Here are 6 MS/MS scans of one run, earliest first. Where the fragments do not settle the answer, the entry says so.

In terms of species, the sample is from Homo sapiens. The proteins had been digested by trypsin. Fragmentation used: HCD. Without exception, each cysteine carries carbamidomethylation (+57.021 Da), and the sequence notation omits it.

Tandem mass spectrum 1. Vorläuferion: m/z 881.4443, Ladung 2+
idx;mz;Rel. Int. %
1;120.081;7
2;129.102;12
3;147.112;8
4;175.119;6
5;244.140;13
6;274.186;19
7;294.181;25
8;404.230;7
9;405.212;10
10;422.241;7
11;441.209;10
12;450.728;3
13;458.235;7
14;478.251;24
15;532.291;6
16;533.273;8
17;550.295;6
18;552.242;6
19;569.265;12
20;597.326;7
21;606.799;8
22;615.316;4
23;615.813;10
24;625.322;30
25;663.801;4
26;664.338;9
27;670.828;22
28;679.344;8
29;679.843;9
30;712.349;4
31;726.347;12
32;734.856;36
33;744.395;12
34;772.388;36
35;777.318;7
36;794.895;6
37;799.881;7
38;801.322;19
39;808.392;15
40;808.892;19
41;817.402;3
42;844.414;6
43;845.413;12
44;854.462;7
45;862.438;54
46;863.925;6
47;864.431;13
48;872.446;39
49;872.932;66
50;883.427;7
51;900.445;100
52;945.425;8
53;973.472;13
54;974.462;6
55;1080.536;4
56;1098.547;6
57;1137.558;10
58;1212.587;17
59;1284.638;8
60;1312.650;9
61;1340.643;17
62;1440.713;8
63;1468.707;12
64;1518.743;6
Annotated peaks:
m/z 147.112: y1 +K
m/z 294.181: y2 +F
m/z 422.241: y3 +Q
m/z 550.295: y4 +Q
m/z 664.338: y5 +N
m/z 862.438: y7 +PT
m/z 1137.558: y9 +FQ
m/z 1284.638: y10 +F
m/z 1518.743: y12 +PH
m/z 244.140: b2 +RS
m/z 478.251: b4 +PH
m/z 625.322: b5 +F
m/z 772.388: b6 +F
m/z 900.445: b7 +Q
m/z 450.728: b7²⁺
m/z 1098.547: b9 +PT
m/z 1212.587: b10 +N
m/z 606.799: b10²⁺
m/z 1340.643: b11 +Q
m/z 670.828: b11²⁺
m/z 1468.707: b12 +Q
m/z 734.856: b12²⁺
m/z 808.392: b13²⁺ +F
m/z 129.102: y1-H2O
m/z 404.230: y3-H2O
m/z 405.212: y3-NH3
m/z 533.273: y4-NH3
m/z 845.413: y7-NH3
m/z 973.472: y8-NH3
m/z 883.427: b7-NH3
m/z 1080.536: b9-H2O
m/z 726.347: b12-NH3²⁺
m/z 799.881: b13-NH3²⁺
m/z 597.326: a5
m/z 744.395: a6
m/z 1312.650: a11
m/z 1440.713: a12
m/z 872.446: parent-H2O²⁺
m/z 872.932: parent-NH3²⁺
m/z 441.209: internal QPTN
m/z 569.265: internal PTNQQ
m/z 120.081: imm F
m/z 808.892: b13²⁺ M+1
Shortlist:
#1 RSPHFFQPTNQQFK	almost certain, 99%
Modifications: none | Calculated mass: 1760.8747 Da | Cleavages seen: 10 of 13 | Taxon: Homo sapiens | Neutral mass: 1760.874 Da | Residues whose order the peaks leave open: R1-S2, P3-H4, P8-T9

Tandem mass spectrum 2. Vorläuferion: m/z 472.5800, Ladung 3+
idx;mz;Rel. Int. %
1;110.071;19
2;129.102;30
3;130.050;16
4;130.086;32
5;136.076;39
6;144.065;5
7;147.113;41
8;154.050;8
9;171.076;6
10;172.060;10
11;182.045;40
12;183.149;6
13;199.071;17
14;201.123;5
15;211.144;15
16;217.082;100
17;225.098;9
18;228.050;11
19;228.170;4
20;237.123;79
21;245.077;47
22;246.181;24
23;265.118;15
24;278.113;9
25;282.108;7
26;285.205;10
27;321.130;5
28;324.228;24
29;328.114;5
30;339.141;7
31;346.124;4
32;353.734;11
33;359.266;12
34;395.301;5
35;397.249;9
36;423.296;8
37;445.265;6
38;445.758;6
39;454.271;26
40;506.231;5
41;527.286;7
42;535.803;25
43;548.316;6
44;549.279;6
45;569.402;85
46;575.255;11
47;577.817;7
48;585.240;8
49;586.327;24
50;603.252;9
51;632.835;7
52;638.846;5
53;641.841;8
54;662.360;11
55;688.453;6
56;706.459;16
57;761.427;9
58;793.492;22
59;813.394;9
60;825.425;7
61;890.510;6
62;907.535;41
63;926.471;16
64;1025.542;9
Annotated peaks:
m/z 147.113: y1 +K
m/z 246.181: y2 +V
m/z 359.266: y3 +L
m/z 569.402: y5 +PL
m/z 285.205: y5²⁺
m/z 706.459: y6 +H
m/z 353.734: y6²⁺
m/z 793.492: y7 +S
m/z 397.249: y7²⁺
m/z 907.535: y8 +N
m/z 454.271: y8²⁺
m/z 535.803: y9²⁺ +Y
m/z 586.327: y10²⁺ +T
m/z 245.077: b2 +N(deam)E
m/z 346.124: b3 +T
m/z 129.102: y1-H2O
m/z 130.086: y1-NH3
m/z 228.170: y2-H2O
m/z 890.510: y8-NH3
m/z 445.265: y8-H2O²⁺
m/z 445.758: y8-NH3²⁺
m/z 527.286: y9-NH3²⁺
m/z 577.817: y10-NH3²⁺
m/z 641.841: y11-H2O²⁺
m/z 228.050: b2-NH3
m/z 328.114: b3-H2O
m/z 217.082: a2
m/z 183.149: internal PL-CO
m/z 211.144: internal PL
m/z 225.098: internal SH
m/z 237.123: internal TY-CO
m/z 265.118: internal TY
m/z 278.113: internal YN
m/z 321.130: internal NSH-H2O
m/z 324.228: internal PLL
m/z 339.141: internal NSH
m/z 423.296: internal PLLV
m/z 110.071: imm H
m/z 136.076: imm Y
Shortlist:
#1 N(deam)ETYNSHPLLVK	highly likely, 90%
Modifications: deamidation on N1 | Calculated mass: 1414.7092 Da | Cleavages seen: 9 of 11 | Taxon: Homo sapiens | Neutral mass: 1414.718 Da | Residues whose order the peaks leave open: N1-E2, P8-L9

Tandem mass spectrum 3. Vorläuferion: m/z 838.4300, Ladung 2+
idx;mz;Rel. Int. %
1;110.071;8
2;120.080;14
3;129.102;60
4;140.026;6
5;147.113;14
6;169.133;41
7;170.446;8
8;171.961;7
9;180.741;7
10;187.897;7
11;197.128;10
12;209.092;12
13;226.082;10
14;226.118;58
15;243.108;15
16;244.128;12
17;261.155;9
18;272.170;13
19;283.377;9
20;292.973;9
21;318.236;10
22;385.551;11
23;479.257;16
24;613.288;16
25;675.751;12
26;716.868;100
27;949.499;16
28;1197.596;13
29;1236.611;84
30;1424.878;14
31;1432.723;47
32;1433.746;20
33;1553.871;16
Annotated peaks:
m/z 147.113: y1 +K
m/z 261.155: y2 +N
m/z 479.257: y4 +FA
m/z 949.499: y8
m/z 1236.611: y11 +TGE
m/z 1432.723: y13 +PV
m/z 716.868: y13²⁺
m/z 244.128: b2 +DK
m/z 1197.596: b11
m/z 129.102: y1-H2O
m/z 226.118: b2-H2O
m/z 169.133: internal PV-CO
m/z 197.128: internal PV
m/z 120.080: imm F
Shortlist:
#1 DKPVTGEQ(deam)IEVFANK	highly likely, 90%
Modifications: deamidation on Q8 | Calculated mass: 1674.8465 Da | Cleavages seen: 6 of 14 | Taxon: Homo sapiens | Neutral mass: 1674.845 Da | Residues whose order the peaks leave open: D1-K2, P3-V4, T5-E7, Q8-V11, F12-A13

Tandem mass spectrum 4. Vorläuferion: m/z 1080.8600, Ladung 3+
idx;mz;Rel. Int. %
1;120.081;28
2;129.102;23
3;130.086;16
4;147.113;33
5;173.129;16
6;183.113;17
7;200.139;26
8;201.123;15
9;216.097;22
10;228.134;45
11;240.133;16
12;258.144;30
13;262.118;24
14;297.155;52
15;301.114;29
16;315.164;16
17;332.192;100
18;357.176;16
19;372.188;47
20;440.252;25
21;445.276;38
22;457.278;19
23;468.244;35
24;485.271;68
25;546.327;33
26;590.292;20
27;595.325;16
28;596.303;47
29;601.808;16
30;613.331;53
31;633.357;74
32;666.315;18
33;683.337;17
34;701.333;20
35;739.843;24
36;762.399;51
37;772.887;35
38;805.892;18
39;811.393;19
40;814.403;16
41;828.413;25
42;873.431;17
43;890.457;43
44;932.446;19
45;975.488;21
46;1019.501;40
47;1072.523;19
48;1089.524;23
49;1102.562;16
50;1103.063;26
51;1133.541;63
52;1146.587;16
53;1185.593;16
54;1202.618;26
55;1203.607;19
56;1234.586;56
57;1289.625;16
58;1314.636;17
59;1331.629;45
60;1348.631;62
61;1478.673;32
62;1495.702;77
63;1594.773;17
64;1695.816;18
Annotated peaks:
m/z 147.113: y1 +K
m/z 332.192: y3 +GQ
m/z 445.276: y4 +L
m/z 546.327: y5 +T
m/z 633.357: y6 +S
m/z 762.399: y7 +E
m/z 890.457: y8 +Q
m/z 1019.501: y9 +E
m/z 1133.541: y10 +N
m/z 1234.586: y11 +T
m/z 1348.631: y12 +N
m/z 1495.702: y13 +F
m/z 1594.773: y14 +V
m/z 1695.816: y15 +T
m/z 258.144: b3 +SGL
m/z 372.188: b4 +N
m/z 485.271: b5 +L
m/z 613.331: b6 +Q
m/z 828.413: b8 +SQ
m/z 975.488: b9 +F
m/z 1089.524: b10 +N
m/z 1202.618: b11 +L
m/z 129.102: y1-H2O
m/z 130.086: y1-NH3
m/z 315.164: y3-NH3
m/z 873.431: y8-NH3
m/z 1478.673: y13-NH3
m/z 739.843: y13-NH3²⁺
m/z 240.133: b3-H2O
m/z 468.244: b5-NH3
m/z 595.325: b6-H2O
m/z 596.303: b6-NH3
m/z 683.337: b7-NH3
m/z 811.393: b8-NH3
m/z 1185.593: b11-NH3
m/z 1314.636: b12-NH3
m/z 457.278: a5
m/z 173.129: internal VT-CO
m/z 183.113: internal VT-H2O
m/z 200.139: internal LN-CO
m/z 201.123: internal VT
m/z 216.097: internal QS
m/z 228.134: internal LN
m/z 262.118: internal FN
m/z 357.176: internal NLE
m/z 120.081: imm F
Shortlist:
#1 SGLNLQSQFNLENVTVFNTNEQESTLGQK via the M+1 peak	more likely than not, 75%
#2 SGLNLQSQFNLEN(deam)VTVFNTNEQESTLGQK	less likely, 15%
Taxon: Homo sapiens | Neutral mass: 3239.558 Da (M+1 peak)

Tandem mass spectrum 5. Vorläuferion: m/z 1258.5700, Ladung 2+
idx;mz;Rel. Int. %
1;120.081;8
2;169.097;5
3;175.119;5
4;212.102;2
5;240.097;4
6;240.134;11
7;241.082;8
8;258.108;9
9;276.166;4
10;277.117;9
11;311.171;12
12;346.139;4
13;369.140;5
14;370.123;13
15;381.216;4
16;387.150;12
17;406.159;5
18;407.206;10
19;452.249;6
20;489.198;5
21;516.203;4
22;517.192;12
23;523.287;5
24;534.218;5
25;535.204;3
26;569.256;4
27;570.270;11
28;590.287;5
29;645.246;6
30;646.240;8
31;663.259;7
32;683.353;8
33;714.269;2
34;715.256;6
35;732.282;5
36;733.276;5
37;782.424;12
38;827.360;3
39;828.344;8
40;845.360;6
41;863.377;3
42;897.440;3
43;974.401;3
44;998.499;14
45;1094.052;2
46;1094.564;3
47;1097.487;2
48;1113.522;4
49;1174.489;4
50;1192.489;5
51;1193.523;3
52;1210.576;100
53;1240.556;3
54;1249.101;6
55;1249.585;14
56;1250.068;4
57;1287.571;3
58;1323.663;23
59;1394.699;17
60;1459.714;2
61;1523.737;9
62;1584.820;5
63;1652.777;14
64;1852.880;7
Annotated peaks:
m/z 175.119: y1 +R
m/z 276.166: y2 +T
m/z 407.206: y3 +M
m/z 570.270: y4 +Y
m/z 683.353: y5 +L
m/z 782.424: y6 +V
m/z 897.440: y7 +D
m/z 998.499: y8 +T
m/z 1113.522: y9 +D
m/z 1210.576: y10 +P
m/z 1323.663: y11 +L
m/z 1394.699: y12 +A
m/z 1523.737: y13 +E
m/z 1652.777: y14 +E
m/z 1852.880: y16 +SI
m/z 258.108: b2 +QE
m/z 387.150: b3 +E
m/z 534.218: b4 +F
m/z 663.259: b5 +E
m/z 863.377: b7 +SI
m/z 1192.489: b10 +EEA
m/z 240.097: b2-H2O
m/z 241.082: b2-NH3
m/z 369.140: b3-H2O
m/z 370.123: b3-NH3
m/z 516.203: b4-H2O
m/z 517.192: b4-NH3
m/z 645.246: b5-H2O
m/z 646.240: b5-NH3
m/z 732.282: b6-H2O
m/z 845.360: b7-H2O
m/z 974.401: b8-H2O
m/z 1174.489: b10-H2O
m/z 1287.571: b11-H2O
m/z 277.117: internal EF
m/z 406.159: internal EEF
m/z 535.204: internal EEFE
m/z 120.081: imm F
Shortlist:
#1 QEEFESIEEALPDTDVLYMTR via the M+1 peak	highly likely, 90%
Modifications: none | Calculated mass: 2514.1472 Da | Cleavages seen: 18 of 20 | Taxon: Homo sapiens | Neutral mass: 2515.125 Da (M+1 peak) | Residues whose order the peaks leave open: Q1-E2, S6-I7

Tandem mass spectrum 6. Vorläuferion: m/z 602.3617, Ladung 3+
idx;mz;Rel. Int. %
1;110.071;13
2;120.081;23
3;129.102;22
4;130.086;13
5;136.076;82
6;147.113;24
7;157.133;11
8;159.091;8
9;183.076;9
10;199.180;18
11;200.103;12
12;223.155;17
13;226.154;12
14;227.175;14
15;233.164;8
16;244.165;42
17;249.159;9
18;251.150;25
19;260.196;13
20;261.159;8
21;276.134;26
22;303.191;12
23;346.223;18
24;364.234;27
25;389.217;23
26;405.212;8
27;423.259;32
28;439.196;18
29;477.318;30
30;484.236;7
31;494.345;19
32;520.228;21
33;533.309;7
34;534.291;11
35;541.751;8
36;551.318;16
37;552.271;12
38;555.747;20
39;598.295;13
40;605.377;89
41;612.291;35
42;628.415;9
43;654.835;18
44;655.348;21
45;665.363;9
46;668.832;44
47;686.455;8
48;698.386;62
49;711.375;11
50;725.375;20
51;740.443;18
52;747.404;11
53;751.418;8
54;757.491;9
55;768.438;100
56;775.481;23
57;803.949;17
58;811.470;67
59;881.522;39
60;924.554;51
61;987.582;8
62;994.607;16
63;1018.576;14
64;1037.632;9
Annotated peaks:
m/z 147.113: y1 +K
m/z 260.196: y2 +L
m/z 423.259: y3 +Y
m/z 551.318: y4 +Q
m/z 698.386: y5 +F
m/z 811.470: y6 +L
m/z 924.554: y7 +I
m/z 1037.632: y8 +L
m/z 251.150: b2 +HI
m/z 364.234: b3 +L
m/z 477.318: b4 +L
m/z 605.377: b5 +Q
m/z 303.191: b5²⁺
m/z 768.438: b6 +Y
m/z 881.522: b7 +L
m/z 994.607: b8 +I
m/z 129.102: y1-H2O
m/z 130.086: y1-NH3
m/z 533.309: y4-H2O
m/z 534.291: y4-NH3
m/z 346.223: b3-H2O
m/z 751.418: b6-NH3
m/z 223.155: a2
m/z 740.443: a6
m/z 199.180: internal IL-CO
m/z 227.175: internal IL
m/z 233.164: internal LF-CO
m/z 261.159: internal LF
m/z 276.134: internal FQ
m/z 389.217: internal LFQ
m/z 405.212: internal LQY
m/z 439.196: internal FQY
m/z 110.071: imm H
m/z 120.081: imm F
m/z 136.076: imm Y
Shortlist:
#1 HILLQYLILFQYLK	almost certain, 99%
Modifications: none | Calculated mass: 1804.0651 Da | Cleavages seen: 12 of 13 | Taxon: Homo sapiens | Neutral mass: 1804.063 Da | Residues whose order the peaks leave open: H1-I2